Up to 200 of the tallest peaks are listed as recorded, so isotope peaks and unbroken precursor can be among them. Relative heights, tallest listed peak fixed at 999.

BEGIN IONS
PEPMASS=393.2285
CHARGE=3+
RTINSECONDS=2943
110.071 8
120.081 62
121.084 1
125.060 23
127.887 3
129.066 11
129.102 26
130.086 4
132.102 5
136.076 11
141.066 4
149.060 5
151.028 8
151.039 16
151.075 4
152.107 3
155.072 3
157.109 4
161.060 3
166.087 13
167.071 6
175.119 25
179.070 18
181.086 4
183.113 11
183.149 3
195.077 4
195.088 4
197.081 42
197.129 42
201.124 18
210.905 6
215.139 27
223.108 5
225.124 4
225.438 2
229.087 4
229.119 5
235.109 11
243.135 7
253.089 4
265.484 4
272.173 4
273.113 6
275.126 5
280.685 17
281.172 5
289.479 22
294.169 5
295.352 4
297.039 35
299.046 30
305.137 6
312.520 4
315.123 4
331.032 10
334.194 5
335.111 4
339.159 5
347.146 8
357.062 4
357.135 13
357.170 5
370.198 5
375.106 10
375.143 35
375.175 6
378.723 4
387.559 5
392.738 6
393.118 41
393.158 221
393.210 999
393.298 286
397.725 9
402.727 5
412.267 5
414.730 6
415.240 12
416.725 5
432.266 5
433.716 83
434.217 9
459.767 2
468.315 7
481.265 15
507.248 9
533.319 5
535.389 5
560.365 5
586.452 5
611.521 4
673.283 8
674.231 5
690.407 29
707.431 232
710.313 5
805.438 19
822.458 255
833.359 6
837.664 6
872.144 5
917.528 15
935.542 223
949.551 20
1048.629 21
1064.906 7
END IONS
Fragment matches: 120.081 = imm. F, 121.084 = imm. F iso1, 157.109 = y(1)-H2O, 175.119 = y(1), 201.124 = internal ID-CO, 215.139 = a(2), 225.124 = b(2)-H2O, 229.119 = internal ID, 243.135 = b(2), 272.173 = y(4)-NH3²⁺, 280.685 = y(4)²⁺, 312.520 = y(7)³⁺, 402.727 = y(6)-H2O²⁺, 415.240 = y(3)-NH3, 432.266 = y(3), 459.767 = y(7)-NH3²⁺, 533.319 = internal FKTR, 560.365 = y(4), 690.407 = y(5)-NH3, 707.431 = y(5), 805.438 = y(6)-NH3, 822.458 = y(6), 917.528 = y(7)-H2O, 935.542 = y(7), 1048.629 = y(8)
Proposed peptide: ELIDFKTRR
Certainty: very strong
Mods: none; Molecular formula: C52H88N16O15; Bonds covered: 7 of 8; From protein: Sorting nexin-6 (SNX6, Q9UNH7); Location: 361-369; Measured neutral mass: 1176.664 Da

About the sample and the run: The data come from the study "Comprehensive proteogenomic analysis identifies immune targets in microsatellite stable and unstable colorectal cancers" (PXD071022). Sample species: Homo sapiens. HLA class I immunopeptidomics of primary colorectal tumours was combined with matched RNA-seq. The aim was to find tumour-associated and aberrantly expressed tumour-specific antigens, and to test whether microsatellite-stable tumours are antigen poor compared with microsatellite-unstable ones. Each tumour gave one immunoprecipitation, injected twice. Recorded for this sample: material: primary tumor tissue (colon); clinical group: colorectal adenocarcinoma; extract: HLA class I peptides (W6/32 immunoprecipitation). The workflow contained no protease digestion step. The experiment used Orbitrap Ascend as its mass spectrometer.